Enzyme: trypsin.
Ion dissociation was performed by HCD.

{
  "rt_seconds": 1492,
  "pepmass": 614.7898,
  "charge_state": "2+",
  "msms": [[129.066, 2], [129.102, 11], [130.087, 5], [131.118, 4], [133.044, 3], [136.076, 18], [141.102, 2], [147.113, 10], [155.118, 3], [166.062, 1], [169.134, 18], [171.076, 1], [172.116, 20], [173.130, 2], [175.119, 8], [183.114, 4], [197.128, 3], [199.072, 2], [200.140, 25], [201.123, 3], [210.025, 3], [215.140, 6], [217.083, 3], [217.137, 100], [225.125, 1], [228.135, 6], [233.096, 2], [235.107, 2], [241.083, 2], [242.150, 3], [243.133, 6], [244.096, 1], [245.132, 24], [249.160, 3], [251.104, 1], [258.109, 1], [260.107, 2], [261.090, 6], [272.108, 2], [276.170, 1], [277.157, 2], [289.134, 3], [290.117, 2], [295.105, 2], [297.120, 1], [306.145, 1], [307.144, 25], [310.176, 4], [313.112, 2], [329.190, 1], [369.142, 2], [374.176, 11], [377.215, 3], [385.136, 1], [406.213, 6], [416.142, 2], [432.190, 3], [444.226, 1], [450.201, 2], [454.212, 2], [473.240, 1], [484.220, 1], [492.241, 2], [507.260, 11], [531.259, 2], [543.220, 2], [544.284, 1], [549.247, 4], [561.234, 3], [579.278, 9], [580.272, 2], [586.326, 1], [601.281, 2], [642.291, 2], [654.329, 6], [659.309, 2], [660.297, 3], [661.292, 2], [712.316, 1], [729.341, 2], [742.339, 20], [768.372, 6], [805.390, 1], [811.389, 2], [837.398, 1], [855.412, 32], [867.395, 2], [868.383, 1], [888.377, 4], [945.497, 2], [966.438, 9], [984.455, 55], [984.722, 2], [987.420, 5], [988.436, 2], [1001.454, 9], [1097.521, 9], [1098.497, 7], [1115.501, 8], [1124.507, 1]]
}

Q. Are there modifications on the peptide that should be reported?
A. Reportable modification: yes; carbamidomethylation on C9.

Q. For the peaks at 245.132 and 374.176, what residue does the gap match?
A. The observed gap, 129.044, agrees with the residue mass of glutamate (E), 129.043.

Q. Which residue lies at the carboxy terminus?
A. Residue: lysine (K).

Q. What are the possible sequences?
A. MLESNFTVC(cam)K (99%)

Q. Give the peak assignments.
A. a2 at 217.137 | y8 at 984.455 | y7 at 855.412 | y2 at 307.144 | b2 at 245.132 | b3 at 374.176 | y1-H2O at 129.102 | y4 at 507.260 | y1 at 147.113 | y8-H2O at 966.438 | y5 at 654.329 | y3 at 406.213 | int(LE-CO) at 215.140 | y6 at 768.372 | int(LE) at 243.133 | y1-NH3 at 130.087 | int(TV-H2O) at 183.114 | int(TV) at 201.123 | y2-H2O at 289.134 | immonium C(cam) at 133.044 | int(ES) at 217.083 | int(VC(cam)) at 260.107 | int(TV-CO) at 173.130 | int(SNFT) at 450.201 | int(ES-H2O) at 199.072 | y2-NH3 at 290.117 | y7-H2O at 837.398 | int(LE-H2O) at 225.125
Another precursor seems to contribute: IMELYSDTTR (2+, m/z 614.80): y1 at 175.119 | y3 at 377.215 | y4 at 492.241 | y5 at 579.278 | y6 at 742.339 | y9 at 1115.501